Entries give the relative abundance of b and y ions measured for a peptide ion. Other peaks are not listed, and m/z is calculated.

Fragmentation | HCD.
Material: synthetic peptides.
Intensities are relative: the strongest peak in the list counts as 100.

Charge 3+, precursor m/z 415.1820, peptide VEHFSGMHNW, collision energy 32
205.097 <100> y1+
229.118 <7> b2+
319.140 <26> y2+
366.177 <59> b3+
456.199 <39> y3+
508.214 <18> y8++
644.261 <18> y5+
657.299 <19> b6+
731.293 <35> y6+
788.340 <25> b7+
878.361 <45> y7+

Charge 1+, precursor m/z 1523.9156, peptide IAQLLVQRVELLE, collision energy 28
426.271 <14> b4+
539.355 <15> b5+
638.424 <22> b6+
922.583 <29> b8+
1021.652 <20> b9+
1150.694 <83> b10+
1376.862 <100> b12+

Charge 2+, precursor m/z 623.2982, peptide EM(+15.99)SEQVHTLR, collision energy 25
175.119 <23> y1+
277.085 <33> b2+
288.203 <22> y2+
364.117 <9> b3+
377.222 <7> y6++
389.251 <60> y3+
485.259 <31> y8++
493.160 <9> b4+
526.310 <100> y4+
558.777 <27> y9++
621.218 <5> b5+
625.378 <37> y5+
720.287 <14> b6+
753.437 <45> y6+
857.346 <17> b7+
882.479 <19> y7+
958.393 <10> b8+
969.511 <94> y8+
1071.478 <11> b9+

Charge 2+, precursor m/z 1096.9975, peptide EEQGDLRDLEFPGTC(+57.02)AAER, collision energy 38
175.119 <33> y1+
259.092 <1> b2+
304.162 <1> y2+
375.199 <4> y3+
446.236 <5> y4+
559.199 <1> b5+
606.266 <5> y5+
672.284 <2> b6+
707.314 <1> y6+
761.359 <5> y13++
764.336 <8> y7+
817.901 <100> y14++
828.385 <6> b7+
861.388 <49> y8+
943.412 <13> b8+
967.955 <16> y17++
1008.457 <30> y9+
1032.476 <12> y18++
1056.496 <4> b9+
1137.499 <10> y10+
1185.538 <20> b10+
1250.583 <19> y11+
1332.607 <12> b11+
1365.610 <10> y12+

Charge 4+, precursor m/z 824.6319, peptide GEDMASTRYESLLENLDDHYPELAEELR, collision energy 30
175.119 <10> y1+
187.071 <29> b2+
288.203 <15> y2+
302.098 <43> b3+
417.246 <4> y3+
433.139 <3> b4+
478.756 <4> y8++
504.176 <4> b5+
546.288 <8> y4+
560.288 <4> y9++
617.325 <13> y5+
628.817 <6> y10++
686.331 <5> y11++
726.320 <2> b19+++
730.409 <9> y6+
743.844 <4> y12++
800.386 <6> y13++
848.357 <4> b8+
857.408 <15> y14++
859.452 <5> y7+
902.440 <3> y22+++
921.929 <15> y15++
931.451 <18> y23+++
955.130 <24> y24+++
956.505 <100> y8+
978.471 <16> y16++
998.810 <7> y25+++
1035.013 <2> y17++
1037.152 <16> y26+++
1078.529 <8> y18++
1119.568 <20> y9+
1140.463 <3> b10+
1143.050 <1> y19++
1170.508 <2> b20++
1224.582 <1> y20++
1227.495 <6> b11+
1256.627 <5> y10+
1283.556 <2> b22++
1340.579 <7> b12+
1371.654 <3> y11+
1486.681 <2> y12+

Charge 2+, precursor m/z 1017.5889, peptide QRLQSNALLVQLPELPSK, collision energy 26
147.113 <4> y1+
234.145 <2> y2+
331.198 <90> y3+
444.282 <33> y4+
512.799 <7> b9++
526.310 <3> b4+
626.362 <17> b11++
670.377 <100> y6+
682.904 <17> b12++
727.385 <3> b6+
795.952 <13> b14++
798.422 <7> b7+
852.494 <15> b15++
911.506 <38> b8+
911.520 <38> y8+
944.536 <3> b17++
953.560 <4> y17++
1010.588 <21> y9+
1024.590 <24> b9+
1123.658 <46> b10+
1123.672 <46> y10+
1251.717 <23> b11+
1364.801 <76> b12+
1590.896 <11> b14+
1703.980 <24> b15+

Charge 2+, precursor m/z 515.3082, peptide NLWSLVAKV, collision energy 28
118.086 <3> y1+
228.134 <31> b2+
246.181 <11> y2+
317.218 <12> y3+
401.745 <3> y7++
414.214 <14> b3+
416.287 <9> y4+
458.287 <4> y8++
501.246 <2> b4+
529.371 <7> y5+
614.330 <1> b5+
616.403 <41> y6+
713.398 <2> b6+
802.482 <100> y7+
915.566 <1> y8+

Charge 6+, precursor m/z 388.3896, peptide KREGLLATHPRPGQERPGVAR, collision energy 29
175.119 <5> y1+
246.156 <2> y2+
250.153 <2> y5++
262.152 <1> y7+++
328.204 <1> y6++
345.224 <1> y3+
349.221 <1> b6++
356.197 <2> y10+++
392.725 <2> y7++
402.246 <1> y4+
408.230 <4> y11+++
440.581 <100> y12+++
485.265 <2> y9++
486.268 <13> y13+++
499.299 <4> y5+
519.950 <7> y14+++
533.791 <8> y10++
543.629 <11> y15+++
581.324 <4> y16+++
584.352 <1> b5+
697.436 <1> b6+

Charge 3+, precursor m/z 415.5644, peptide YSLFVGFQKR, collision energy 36
175.119 <27> y1+
216.140 <1> y3++
251.103 <5> b2+
289.674 <4> y4++
303.214 <7> y2+
318.185 <12> y5++
364.187 <1> b3+
367.719 <10> y6++
431.272 <13> y3+
441.253 <5> y7++
578.341 <11> y4+
635.362 <100> y5+
734.431 <51> y6+
881.499 <29> y7+

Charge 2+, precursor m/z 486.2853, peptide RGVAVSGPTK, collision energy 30
147.113 <56> y1+
345.213 <21> y3+
384.235 <8> b4+
402.235 <14> y4+
413.233 <5> b9++
483.304 <25> b5+
489.267 <19> y5+
570.336 <25> b6+
627.357 <100> b7+
659.372 <5> y7+
815.462 <4> y9+
825.458 <53> b9+

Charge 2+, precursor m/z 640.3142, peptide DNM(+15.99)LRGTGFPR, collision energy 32
175.119 <53> y1+
230.077 <11> b2+
272.172 <22> y2+
377.113 <4> b3+
452.262 <13> y8++
476.262 <16> y4+
577.309 <7> y5+
582.801 <100> y10++
634.331 <40> y6+
1008.457 <21> b9+

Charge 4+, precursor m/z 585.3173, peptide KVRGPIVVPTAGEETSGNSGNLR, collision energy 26
175.119 <11> y1+
288.203 <6> y2+
375.753 <33> b7++
392.580 <3> b12+++
402.246 <8> y3+
402.702 <12> y8++
425.287 <100> b8++
435.594 <6> b13+++
453.225 <15> y9++
459.267 <37> y4+
473.813 <5> b9++
478.609 <10> b14+++
512.291 <9> b15+++
517.747 <6> y10++
524.337 <14> b10++
546.299 <42> y5+
559.856 <43> b11++
588.367 <38> b12++
652.888 <79> b13++
660.342 <40> y6+
745.348 <17> y15++
750.498 <21> b7+
767.933 <29> b15++
804.396 <57> y8+
811.449 <5> b16++
839.960 <8> b17++
849.567 <42> b8+
896.981 <6> b18++
905.444 <23> y9+